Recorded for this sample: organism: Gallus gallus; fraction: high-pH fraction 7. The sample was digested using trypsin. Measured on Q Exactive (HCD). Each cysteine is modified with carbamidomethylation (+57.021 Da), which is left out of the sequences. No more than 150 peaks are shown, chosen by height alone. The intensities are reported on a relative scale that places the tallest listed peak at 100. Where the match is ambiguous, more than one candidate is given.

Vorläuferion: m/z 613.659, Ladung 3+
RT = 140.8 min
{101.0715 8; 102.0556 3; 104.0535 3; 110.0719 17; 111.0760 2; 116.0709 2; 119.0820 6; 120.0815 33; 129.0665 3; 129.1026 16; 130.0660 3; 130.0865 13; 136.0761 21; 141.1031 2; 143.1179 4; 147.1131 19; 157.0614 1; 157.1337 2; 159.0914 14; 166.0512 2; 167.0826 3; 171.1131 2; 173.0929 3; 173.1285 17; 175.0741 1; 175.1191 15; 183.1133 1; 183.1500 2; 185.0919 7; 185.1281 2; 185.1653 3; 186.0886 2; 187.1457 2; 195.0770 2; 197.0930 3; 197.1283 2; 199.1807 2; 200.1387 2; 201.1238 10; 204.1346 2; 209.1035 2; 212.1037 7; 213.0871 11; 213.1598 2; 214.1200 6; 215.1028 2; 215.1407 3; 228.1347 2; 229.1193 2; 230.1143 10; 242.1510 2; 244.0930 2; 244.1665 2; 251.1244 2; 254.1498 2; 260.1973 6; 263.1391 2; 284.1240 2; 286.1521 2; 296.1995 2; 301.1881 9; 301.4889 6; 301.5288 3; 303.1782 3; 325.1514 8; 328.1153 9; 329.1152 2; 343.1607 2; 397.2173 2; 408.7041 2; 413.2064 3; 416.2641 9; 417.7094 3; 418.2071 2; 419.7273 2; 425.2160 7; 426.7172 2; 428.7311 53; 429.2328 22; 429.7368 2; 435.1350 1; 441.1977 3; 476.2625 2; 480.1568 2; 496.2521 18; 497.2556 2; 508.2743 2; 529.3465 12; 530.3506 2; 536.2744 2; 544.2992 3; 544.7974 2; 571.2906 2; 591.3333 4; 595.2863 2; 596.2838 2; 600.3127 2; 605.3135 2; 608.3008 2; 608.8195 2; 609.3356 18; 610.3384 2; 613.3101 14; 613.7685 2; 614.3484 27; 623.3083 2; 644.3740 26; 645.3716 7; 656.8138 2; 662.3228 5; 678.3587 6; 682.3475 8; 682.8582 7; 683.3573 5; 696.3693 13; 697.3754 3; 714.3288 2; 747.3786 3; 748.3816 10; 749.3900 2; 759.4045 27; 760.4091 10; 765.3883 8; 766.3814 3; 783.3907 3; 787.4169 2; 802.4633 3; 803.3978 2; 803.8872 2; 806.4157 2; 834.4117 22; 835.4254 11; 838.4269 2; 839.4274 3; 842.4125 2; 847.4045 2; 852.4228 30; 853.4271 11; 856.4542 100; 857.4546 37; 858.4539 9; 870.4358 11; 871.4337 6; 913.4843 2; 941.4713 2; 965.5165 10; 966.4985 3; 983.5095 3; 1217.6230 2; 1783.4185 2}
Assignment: SSLHALSSSLPDDLLQR [near certain]
Monoisotopic mass: 1837.9534 Da
Intensity explained: 56%
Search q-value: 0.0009
Observed mass: 1837.955 Da
Identified fragments: 101.0715 -> Imm-Q; 110.0719 -> Imm-H; 111.0760 -> Imm-H isotope; 157.0614 -> b2-H2O; 157.1337 -> int(AL-CO); 173.1285 -> int(SL-CO); 175.0741 -> b2; 175.1191 -> y1; 183.1133 -> int(SL-H2O); 185.0919 -> int(PD-CO); 185.1281 -> int(AL); 201.1238 -> int(SL); 209.1035 -> int(HA); 213.0871 -> int(PD); 229.1193 -> int(DL); 242.1510 -> int(LQ); 286.1521 -> y2-NH3; 303.1782 -> y2; 328.1153 -> int(PDD); 329.1152 -> int(PDD) isotope; 397.2173 -> a4; 413.2064 -> int(SLPD); 416.2641 -> y3; 419.7273 -> y7-H2O++; 425.2160 -> b4; 426.7172 -> b9-H2O++; 428.7311 -> y7++; 429.2328 -> y7++ isotope; 429.7368 -> y7++ 2nd isotope; 441.1977 -> int(LPDD); 476.2625 -> y8-H2O++; 496.2521 -> b5; 497.2556 -> b5 isotope; 529.3465 -> y4; 530.3506 -> y4 isotope; 609.3356 -> b6; 610.3384 -> b6 isotope; 644.3740 -> y5; 645.3716 -> y5 isotope; 678.3587 -> b7-H2O; 696.3693 -> b7; 697.3754 -> b7 isotope; 759.4045 -> y6; 760.4091 -> y6 isotope; 765.3883 -> b8-H2O; 839.4274 -> y7-NH3; 852.4228 -> b9-H2O; 853.4271 -> b9-H2O isotope; 856.4542 -> y7; 857.4546 -> y7 isotope; 858.4539 -> y7 2nd isotope; 870.4358 -> b9; 871.4337 -> b9 isotope; 983.5095 -> b10